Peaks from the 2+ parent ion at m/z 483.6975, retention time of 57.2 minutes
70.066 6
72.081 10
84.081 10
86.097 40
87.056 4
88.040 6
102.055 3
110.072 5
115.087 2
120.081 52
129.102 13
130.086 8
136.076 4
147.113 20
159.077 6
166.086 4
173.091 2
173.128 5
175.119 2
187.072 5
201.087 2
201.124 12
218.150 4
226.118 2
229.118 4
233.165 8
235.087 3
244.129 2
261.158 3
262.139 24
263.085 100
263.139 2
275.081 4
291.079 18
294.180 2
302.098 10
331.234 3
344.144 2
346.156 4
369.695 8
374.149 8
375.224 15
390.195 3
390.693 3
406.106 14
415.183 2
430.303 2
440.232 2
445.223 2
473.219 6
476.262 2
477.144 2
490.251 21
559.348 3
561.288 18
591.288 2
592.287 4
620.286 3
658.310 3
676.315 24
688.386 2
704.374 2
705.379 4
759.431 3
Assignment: C[Pyro-carbamidomethyl]FDADLDK
Certainty: more likely than not
Peak assignments:
mz,ion
84.081,imm(K-NH3)
86.097,imm(L/I)
88.040,imm(D)
120.081,imm(F)
129.102,y(1)-H2O+
130.086,y(1)-NH3+
147.113,y(1)+
159.077,int(DA-CO)
187.072,int(DA)
201.124,int(DL-CO)
229.118,int(DL)
244.129,y(2)-H2O+
262.139,y(2)+
263.085,a(2)+
291.079,b(2)+
302.098,int(DAD)
344.144,int(DLD)
375.224,y(3)+
406.106,b(3)+
415.183,int(DADL)
477.144,b(4)+
490.251,y(4)+
561.288,y(5)+
658.310,y(6)-H2O+
676.315,y(6)+

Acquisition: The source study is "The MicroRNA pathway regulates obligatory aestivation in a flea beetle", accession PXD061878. The biological source of the sample is Psylliodes chrysocephalus. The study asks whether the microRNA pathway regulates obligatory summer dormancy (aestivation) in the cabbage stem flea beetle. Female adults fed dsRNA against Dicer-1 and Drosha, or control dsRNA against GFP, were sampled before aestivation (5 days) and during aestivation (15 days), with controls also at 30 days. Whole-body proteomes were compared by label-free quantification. Sample conditions: material: whole body, adult females (pool of 4). Protease: trypsin. These are HCD spectra acquired on Q Exactive.